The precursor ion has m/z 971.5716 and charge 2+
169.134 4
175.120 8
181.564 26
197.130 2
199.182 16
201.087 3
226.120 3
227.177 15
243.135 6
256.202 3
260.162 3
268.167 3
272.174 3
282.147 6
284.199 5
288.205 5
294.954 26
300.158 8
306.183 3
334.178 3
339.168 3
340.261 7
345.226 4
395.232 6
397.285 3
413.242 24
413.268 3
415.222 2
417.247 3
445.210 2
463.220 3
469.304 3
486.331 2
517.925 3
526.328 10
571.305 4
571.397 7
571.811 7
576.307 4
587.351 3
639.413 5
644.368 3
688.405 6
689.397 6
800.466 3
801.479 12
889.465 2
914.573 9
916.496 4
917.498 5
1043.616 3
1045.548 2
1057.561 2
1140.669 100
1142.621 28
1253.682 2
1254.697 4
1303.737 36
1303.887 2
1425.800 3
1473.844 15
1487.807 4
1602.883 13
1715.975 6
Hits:
1. IILEK(ac)YPELLTK(ac)ELR, 90%
Explained intensity: 62%
Cleavages seen: 12 of 14
From protein: AP-1 complex subunit beta-1 (APL2, P36000)
Residues: 320-334
Taxon: Saccharomyces cerevisiae
Precursor neutral mass: 1941.129 Da
Ion assignments: 1140.669 y9, 1303.737 y10, 413.242 int. LEK(ac), 199.182 a2, 227.177 b2, 1473.844 y11, 1602.883 y12, 526.328 int. ILEK(ac), 914.573 y7, 175.120 y1, 300.158 int. EK(ac), 340.261 b3, 282.147 int. EK(ac)-H2O, 1715.975 y13, 395.232 int. LEK(ac)-H2O, 688.405 y5, 243.135 int. LE, 639.413 b5, 288.205 y2, 576.307 int. LEK(ac)Y, 306.183 int. K(ac)Y-CO, 469.304 b4, 1043.616 y8, 334.178 int. K(ac)Y, 417.247 y3, 587.351 y4, 463.220 int. EK(ac)Y, 445.210 int. EK(ac)Y-H2O

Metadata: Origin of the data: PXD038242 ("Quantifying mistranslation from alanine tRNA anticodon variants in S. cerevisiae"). The sample comes from Saccharomyces cerevisiae. The sample: material: cells; medium: medium lacking leucine and uracil. Protein digestion was performed with trypsin. Mass spectrometer: Orbitrap Eclipse. Fragmentation method: HCD.